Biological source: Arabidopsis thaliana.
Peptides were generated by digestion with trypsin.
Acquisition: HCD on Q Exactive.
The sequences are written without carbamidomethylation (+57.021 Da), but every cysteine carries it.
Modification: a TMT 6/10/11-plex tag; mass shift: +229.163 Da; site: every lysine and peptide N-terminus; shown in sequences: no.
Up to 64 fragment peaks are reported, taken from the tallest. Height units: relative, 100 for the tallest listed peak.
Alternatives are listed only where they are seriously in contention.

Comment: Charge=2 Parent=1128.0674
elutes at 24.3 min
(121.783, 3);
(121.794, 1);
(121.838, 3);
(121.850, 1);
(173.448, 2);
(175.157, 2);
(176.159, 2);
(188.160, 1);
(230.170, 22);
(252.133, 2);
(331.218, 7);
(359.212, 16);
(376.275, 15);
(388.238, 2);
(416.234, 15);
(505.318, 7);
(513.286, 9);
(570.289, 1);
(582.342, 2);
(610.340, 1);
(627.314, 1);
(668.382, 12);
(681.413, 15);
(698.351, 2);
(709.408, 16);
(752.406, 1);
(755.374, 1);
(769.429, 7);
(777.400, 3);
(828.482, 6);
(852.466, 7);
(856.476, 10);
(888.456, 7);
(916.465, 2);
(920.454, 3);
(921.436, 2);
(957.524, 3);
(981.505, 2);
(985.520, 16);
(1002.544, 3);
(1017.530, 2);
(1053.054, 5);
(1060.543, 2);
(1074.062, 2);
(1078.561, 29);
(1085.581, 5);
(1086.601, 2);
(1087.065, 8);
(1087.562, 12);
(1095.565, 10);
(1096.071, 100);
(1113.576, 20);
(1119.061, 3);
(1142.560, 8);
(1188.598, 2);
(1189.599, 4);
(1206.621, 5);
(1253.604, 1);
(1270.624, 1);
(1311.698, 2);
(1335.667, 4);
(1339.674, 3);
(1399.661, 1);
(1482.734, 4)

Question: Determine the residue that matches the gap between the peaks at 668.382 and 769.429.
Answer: The two peaks differ by 101.047; this matches threonine (T), residue mass 101.048.

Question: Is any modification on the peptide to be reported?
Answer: The answer is yes: oxidation on M11.

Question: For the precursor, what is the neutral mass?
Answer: 2254.120 Da, from (m/z − 1.00728) × 2.

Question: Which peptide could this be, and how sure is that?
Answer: EGPPVFEQPEM[+15.9949]TYEK, probability 0.99

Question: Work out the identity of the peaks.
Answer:
230.17  tag ion
252.13  int(GPP)
331.22  a1
359.21  b1
376.28  y1
388.24  a2
416.23  b2
505.32  y2
513.29  b3
570.29  int(PPVFE)
582.34  a4
610.34  b4
668.38  y3
681.41  a5
698.35  int(PPVFEQ)
709.41  b5
752.41  y4-NH3
769.43  y4
828.48  a6
852.47  y5-CH4SO
856.48  b6
888.46  y13-CH4SO(2+)
916.47  y5
920.45  y13(2+)
957.52  a7
981.51  y6-CH4SO
985.52  b7
1078.56  y7-CH4SO
1085.58  a8
1095.57  b8-H2O
1096.07  precursor-CH4SO(2+)
1113.58  b8
1119.06  precursor-H2O(2+)
1142.56  y7
1206.62  y8-CH4SO
1270.62  y8
1335.67  y9-CH4SO
1339.67  b10
1399.66  y9
1482.73  y10-CH4SO